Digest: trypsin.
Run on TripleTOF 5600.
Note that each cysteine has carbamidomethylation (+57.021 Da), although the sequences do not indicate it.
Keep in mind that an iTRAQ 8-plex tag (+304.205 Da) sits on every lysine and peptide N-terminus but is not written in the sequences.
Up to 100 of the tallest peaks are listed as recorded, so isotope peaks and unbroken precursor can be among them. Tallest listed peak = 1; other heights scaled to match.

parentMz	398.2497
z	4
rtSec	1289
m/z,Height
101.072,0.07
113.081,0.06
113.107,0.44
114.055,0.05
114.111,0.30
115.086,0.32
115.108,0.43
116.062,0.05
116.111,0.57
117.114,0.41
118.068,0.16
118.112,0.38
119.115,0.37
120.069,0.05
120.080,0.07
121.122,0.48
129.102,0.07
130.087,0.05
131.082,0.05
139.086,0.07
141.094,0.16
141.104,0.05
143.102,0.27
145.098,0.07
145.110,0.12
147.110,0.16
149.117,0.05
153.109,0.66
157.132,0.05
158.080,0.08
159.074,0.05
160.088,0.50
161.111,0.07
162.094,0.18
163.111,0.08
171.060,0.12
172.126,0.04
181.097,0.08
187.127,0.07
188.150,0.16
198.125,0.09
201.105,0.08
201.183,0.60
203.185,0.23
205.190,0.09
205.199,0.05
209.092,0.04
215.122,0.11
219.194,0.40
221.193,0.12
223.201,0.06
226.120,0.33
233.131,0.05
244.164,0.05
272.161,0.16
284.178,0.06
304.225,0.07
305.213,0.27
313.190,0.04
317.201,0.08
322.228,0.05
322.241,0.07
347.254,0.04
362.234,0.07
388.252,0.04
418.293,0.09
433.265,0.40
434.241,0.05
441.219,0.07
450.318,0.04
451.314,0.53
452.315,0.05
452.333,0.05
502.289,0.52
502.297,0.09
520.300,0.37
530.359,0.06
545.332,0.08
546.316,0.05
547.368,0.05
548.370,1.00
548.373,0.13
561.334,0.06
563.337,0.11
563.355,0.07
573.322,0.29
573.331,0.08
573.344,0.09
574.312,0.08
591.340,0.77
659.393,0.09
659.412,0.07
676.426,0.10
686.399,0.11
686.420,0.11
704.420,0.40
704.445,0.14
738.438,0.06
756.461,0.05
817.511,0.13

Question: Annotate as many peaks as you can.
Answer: y1 +K at 451.314, y2 +P at 548.370, y3 +Q at 676.426, b1 +Q at 433.265, b2 +S at 520.300, b3 +A at 591.340, b4 +I at 704.420, b5 +L at 817.511, y2-H2O at 530.359, y3-NH3 at 659.412, y4-NH3 at 756.461, b2-H2O at 502.289, b3-H2O at 573.331, b3-NH3 at 574.312, b4-H2O at 686.420, a3 at 563.337, internal SAI at 272.161, whole tag at 305.213, reporter at 113.107, reporter at 114.111, reporter at 115.108, reporter at 116.111, reporter at 117.114, reporter at 118.112, reporter at 119.115, reporter at 121.122, y1 isotope at 452.315

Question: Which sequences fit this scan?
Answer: QSAILPQPK - 0.99